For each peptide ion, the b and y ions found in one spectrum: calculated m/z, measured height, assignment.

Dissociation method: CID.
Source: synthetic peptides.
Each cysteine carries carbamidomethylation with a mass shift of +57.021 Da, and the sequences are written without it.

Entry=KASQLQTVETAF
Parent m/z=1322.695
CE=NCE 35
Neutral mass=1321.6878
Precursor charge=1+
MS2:
1157.6161;100 b11
856.4887;49 b8
985.5313;38 b9
1086.5790;38 b10
656.3726;10 b6
757.4203;9 b7
528.3140;6 b5
795.3883;2 y7
1123.5630;2 y10

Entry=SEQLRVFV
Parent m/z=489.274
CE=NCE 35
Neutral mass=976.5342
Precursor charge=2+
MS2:
430.7349;100 b7++
713.3940;47 b6
761.4669;39 y6
860.4625;38 b7
265.1547;30 y2
381.2371;27 y6++
614.3256;23 b5
520.3242;21 y4
217.0819;17 b2
633.4083;17 y5
458.2245;16 b4
364.2231;12 y3
345.1405;9 b3
445.7584;8 y7++
357.2007;4 b6++
260.6657;2 y4++
317.2078;1 y5++

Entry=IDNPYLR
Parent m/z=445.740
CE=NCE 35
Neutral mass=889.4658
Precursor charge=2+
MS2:
662.3621;100 y5
548.3191;86 y4
229.1183;41 b2
331.6847;36 y5++
343.1612;28 b3
777.3890;21 y6
175.1190;10 y1
274.6632;6 y4++
451.2664;6 y3
288.2030;5 y2
716.3614;5 b6
389.1981;2 y6++
603.2773;2 b5
440.2140;1 b4

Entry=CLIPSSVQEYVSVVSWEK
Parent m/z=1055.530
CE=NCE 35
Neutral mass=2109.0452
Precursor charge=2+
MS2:
862.4305;100 y15++
1723.8538;64 y15
918.9725;31 y16++
387.2061;22 b3
834.4356;16 y7
549.2667;13 y4
1353.6685;13 y11
648.3351;12 y5
1014.4924;8 b9
1096.5674;8 y9
1276.6241;8 b11
1561.7931;7 b14
933.5040;5 y8
1225.6100;5 y10
747.4036;4 y6
757.3913;4 b7
885.4499;4 b8
975.5146;4 y17++
1452.7369;4 y12
1539.7689;4 y13
462.2347;3 y3
1177.5558;3 b10
1462.7246;3 b13
1363.6562;2 b12
1626.8010;2 y14
1836.9379;2 y16
658.3229;1 b6
813.9041;1 y14++
1834.9044;1 b16

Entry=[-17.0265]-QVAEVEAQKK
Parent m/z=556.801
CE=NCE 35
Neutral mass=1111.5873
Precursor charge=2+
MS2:
702.4145;100 y6
603.3461;91 y5
411.1874;53 b4
474.3035;46 y4
451.7507;44 y8++
282.1448;19 b3
510.2558;18 b5
416.2322;12 y7++
831.4570;12 y7
351.7109;11 y6++
639.2985;10 b6
275.2078;7 y2
403.2664;5 y3
710.3356;5 b7
902.4942;4 y8
211.1077;2 b2

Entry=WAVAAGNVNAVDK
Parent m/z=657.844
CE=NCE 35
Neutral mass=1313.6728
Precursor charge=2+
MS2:
816.4210;100 y8
958.4952;83 y10
887.4581;59 y9
1057.5636;38 y11
258.1237;29 b2
529.2855;28 y11++
499.2664;24 b5
357.1921;22 b3
546.2882;17 y5
428.2292;13 b4
759.3995;13 y7
1053.5476;10 b11
262.1397;8 y2
645.3566;6 y6
769.3992;6 b8
432.2453;5 y4
556.2878;5 b6
361.2082;4 y3
954.4792;4 b10
1128.6007;4 y12
1168.5746;4 b12
883.4421;3 b9
444.2327;2 y9++
670.3307;2 b7
564.8040;1 y12++

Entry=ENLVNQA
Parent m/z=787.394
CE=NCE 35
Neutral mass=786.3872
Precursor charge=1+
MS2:
698.3468;100 b6
332.1565;57 y3
456.2453;30 b4
570.2882;30 b5
544.3090;26 y5
431.2249;23 y4
357.1768;12 b3
658.3519;3 y6
244.0928;2 b2

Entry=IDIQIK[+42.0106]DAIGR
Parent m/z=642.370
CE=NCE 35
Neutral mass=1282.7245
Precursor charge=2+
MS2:
701.3940;100 y6
814.4781;81 y7
1052.5986;81 b9
528.3140;68 y9++
531.2885;56 y5
232.1404;49 y2
583.3450;44 b5
942.5367;40 y8
753.4505;34 b6
939.5146;34 b8
345.2245;32 y3
470.2609;31 b4
416.2616;18 y4
471.7720;14 y8++
342.2024;13 b3
868.4775;12 b7
1055.6207;11 y9
1109.6201;10 b10
555.3137;6 b10++
229.1183;5 b2
1170.6477;4 y10
585.8275;3 y10++